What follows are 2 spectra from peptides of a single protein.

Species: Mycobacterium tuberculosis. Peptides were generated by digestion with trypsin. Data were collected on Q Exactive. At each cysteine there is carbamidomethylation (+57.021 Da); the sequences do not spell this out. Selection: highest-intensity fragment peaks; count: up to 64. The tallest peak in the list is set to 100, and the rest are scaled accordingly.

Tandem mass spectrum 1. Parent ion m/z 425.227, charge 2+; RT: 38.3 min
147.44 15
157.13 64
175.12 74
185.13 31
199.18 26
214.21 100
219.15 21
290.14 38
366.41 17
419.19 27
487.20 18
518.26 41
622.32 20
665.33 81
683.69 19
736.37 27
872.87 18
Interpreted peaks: a2 (157.13), y1 (175.12), b2 (185.13), y2 (290.14), y3 (419.19), y4 (518.26), y5 (665.33), y6 (736.37)
Assignment: LAFVEDR
Certainty: 99%

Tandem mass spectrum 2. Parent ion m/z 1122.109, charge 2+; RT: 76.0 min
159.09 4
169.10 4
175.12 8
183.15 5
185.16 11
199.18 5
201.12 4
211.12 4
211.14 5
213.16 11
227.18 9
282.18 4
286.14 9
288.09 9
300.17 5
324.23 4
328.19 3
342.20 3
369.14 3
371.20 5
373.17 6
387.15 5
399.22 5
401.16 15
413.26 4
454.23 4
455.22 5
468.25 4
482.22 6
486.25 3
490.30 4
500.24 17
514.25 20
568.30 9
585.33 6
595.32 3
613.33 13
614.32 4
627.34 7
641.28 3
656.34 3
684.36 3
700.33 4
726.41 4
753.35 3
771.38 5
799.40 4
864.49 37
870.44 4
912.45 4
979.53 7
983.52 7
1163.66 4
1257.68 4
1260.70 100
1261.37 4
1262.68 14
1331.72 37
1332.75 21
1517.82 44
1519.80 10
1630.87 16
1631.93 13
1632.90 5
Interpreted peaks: immonium W (159.09), AP internal (169.10), y1 (175.12), a2 (185.16), II-CO internal (199.18), b2 (213.16), II internal (227.18), PAI internal (282.18), GDI internal (286.14), DGD internal (288.09), IW internal (300.17), b3 (328.19), DII internal (342.20), GDII internal (399.22), IIW internal (413.26), PAIDG internal (454.23), b5-H2O (482.22), y4 (490.30), b5 (500.24), a6 (585.33), b6-H2O (595.32), b6 (613.33), b7 (726.41), y8 (864.49), y9 (979.53), b9 (983.52), y11 (1163.66), y12 (1260.70), y13 (1331.72), y14 (1517.82), y15 (1630.87)
Assignment: LVDGDIIWAPAIDGAFVLTTR
Certainty: 99%

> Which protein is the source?
Type 1 encapsulin shell protein (enc, I6WZG6).

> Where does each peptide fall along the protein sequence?
LAFVEDR (111-117), LVDGDIIWAPAIDGAFVLTTR (198-218).

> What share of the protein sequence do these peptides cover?
28 of its 265 residues (11%).